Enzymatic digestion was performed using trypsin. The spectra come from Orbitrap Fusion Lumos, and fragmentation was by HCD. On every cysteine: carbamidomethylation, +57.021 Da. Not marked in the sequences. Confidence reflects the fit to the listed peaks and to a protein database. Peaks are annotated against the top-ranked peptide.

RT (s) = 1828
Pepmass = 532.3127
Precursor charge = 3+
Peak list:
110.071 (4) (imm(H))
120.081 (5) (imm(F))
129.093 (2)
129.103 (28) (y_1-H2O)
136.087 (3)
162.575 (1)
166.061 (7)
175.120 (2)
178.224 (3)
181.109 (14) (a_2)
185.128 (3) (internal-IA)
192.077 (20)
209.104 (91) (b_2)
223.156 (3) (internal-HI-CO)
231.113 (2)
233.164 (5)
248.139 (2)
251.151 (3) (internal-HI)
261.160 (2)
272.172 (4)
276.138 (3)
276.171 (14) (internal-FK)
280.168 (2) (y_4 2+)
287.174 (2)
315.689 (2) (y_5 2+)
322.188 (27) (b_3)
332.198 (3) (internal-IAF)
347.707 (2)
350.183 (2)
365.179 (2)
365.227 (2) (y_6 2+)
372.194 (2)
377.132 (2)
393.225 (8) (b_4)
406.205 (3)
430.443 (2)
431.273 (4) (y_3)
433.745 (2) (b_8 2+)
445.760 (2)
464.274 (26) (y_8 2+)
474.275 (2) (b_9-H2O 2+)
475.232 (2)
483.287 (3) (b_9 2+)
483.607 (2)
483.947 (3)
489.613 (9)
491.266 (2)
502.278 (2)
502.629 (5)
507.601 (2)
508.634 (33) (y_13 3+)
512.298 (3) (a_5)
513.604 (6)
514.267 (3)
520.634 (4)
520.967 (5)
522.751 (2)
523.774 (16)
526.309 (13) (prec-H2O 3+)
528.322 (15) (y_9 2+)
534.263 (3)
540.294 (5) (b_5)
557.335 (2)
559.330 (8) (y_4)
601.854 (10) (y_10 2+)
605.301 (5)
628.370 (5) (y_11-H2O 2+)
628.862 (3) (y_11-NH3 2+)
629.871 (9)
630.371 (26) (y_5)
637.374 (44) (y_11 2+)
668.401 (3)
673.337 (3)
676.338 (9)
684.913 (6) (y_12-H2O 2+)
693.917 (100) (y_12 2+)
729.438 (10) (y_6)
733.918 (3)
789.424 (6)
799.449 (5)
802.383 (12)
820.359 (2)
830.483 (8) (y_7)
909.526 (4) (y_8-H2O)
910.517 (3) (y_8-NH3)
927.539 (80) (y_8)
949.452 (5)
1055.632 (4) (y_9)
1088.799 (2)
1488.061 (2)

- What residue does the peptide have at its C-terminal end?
  Lysine (K)

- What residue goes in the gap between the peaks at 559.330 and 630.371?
  They sit 71.041 apart, and that matches alanine (A) (residue mass 71.037).

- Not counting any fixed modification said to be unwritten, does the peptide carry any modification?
  No modifications to list.

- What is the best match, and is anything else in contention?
  AHIAFKPTVAQQRK - firm
Further peaks fit a co-eluting peptide: QFIAAQGSSR [z=2] - y_1 175.120, y_4 406.205, y_5 534.263, y_6 605.301, y_7 676.338, y_8 789.424